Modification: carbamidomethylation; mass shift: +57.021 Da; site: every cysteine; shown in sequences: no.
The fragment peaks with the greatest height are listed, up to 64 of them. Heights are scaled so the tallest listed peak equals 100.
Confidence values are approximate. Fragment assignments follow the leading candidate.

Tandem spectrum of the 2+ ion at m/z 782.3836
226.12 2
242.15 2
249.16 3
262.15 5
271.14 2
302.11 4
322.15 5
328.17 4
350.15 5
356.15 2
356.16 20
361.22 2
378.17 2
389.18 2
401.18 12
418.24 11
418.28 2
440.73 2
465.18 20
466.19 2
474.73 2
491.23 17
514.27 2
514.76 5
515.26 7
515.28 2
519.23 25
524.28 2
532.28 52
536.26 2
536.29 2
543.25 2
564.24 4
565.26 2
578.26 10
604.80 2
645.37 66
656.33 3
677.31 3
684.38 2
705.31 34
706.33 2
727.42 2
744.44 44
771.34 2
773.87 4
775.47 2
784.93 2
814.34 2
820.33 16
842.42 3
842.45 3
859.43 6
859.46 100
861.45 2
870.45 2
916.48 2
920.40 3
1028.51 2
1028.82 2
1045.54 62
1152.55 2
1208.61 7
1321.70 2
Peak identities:
262.15 y2 +SR
361.22 y3 +V
418.24 y4 +G
532.28 y5 +N
645.37 y6 +I
744.44 y7 +V
859.46 y8 +D
1045.54 y9 +W
1208.61 y10 +Y
604.80 y10++
1321.70 y11 +L
356.16 b3 +[-17.0265]-QML
519.23 b4 +Y
705.31 b5 +W
820.33 b6 +D
514.27 y5-H2O
515.26 y5-NH3
1028.51 y9-NH3
514.76 y9-NH3++
328.17 a3
491.23 a4
677.31 a5
773.87 precursor-NH3++
302.11 int(WD)
322.15 int(YW-CO)
350.15 int(YW)
401.18 int(WDV)
465.18 int(YWD)
564.24 int(YWDV)
578.26 int(LYWD)
Ranked matches:
1) [-17.0265]-QMLYWDVINGVSR (very strong)
Molecular formula: C71H106N18O20S
Theoretical neutral mass: 1562.7551 Da
Precursor error: -1.6 ppm
Intensity explained: 88%
Cleavages seen: 10 of 12
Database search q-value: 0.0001
Precursor neutral mass: 1562.753 Da
Residues the ladder does not order: Q1-M2, S12-R13

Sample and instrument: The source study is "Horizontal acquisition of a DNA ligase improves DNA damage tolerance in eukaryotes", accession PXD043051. Derived from Adineta vaga. Conditions of this sample: material: whole animal soluble protein extract. Enzymatic digestion was performed using trypsin. The peptides were measured on timsTOF Pro.